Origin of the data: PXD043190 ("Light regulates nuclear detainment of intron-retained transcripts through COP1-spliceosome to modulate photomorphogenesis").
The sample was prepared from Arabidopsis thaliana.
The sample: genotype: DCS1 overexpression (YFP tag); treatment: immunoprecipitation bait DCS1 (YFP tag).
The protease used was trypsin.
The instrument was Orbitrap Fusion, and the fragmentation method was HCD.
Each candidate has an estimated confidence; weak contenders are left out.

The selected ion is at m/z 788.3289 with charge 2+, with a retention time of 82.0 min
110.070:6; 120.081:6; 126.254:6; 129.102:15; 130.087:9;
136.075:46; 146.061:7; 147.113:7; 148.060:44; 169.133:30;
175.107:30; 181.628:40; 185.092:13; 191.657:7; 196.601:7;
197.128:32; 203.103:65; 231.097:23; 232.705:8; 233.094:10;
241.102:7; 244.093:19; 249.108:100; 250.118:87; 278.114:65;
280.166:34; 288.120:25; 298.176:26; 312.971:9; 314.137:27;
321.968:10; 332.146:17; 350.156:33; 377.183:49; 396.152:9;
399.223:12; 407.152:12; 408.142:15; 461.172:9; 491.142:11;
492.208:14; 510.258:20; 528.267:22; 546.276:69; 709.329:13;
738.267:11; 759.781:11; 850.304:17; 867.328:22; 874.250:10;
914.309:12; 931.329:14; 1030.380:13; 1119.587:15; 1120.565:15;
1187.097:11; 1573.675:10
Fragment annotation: y(1) +E 148.060, y(2) +T 249.108, y(3) +T 350.156, y(5) +PV 546.276, b(2) +NY 278.114, b(3) +V 377.183, b(4) +D 492.208, b(8) 1030.380, y(2)-H2O 231.097, y(3)-H2O 332.146, y(5)-H2O 528.267, a(2) 250.118, PV-CO internal 169.133, TT-CO internal 175.107, TT-H2O internal 185.092, PV internal 197.128, TT internal 203.103, PVT-H2O internal 280.166, PVT internal 298.176, PVTT internal 399.223, DEY internal 408.142, VDMD internal 461.172, DMDE internal 491.142, Y immonium 136.075
Shortlist:
  NYVDMDEYPVTTE, 99%
PTMs: none
Theoretical neutral mass: 1574.6447 Da
Intensity explained: 67%
Bond coverage: 7 of 12
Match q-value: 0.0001
Observed mass: 1574.643 Da
Specificity: one end was not made by the enzyme
Order not shown by the fragments: N1-Y2, M5-Y8, P9-V10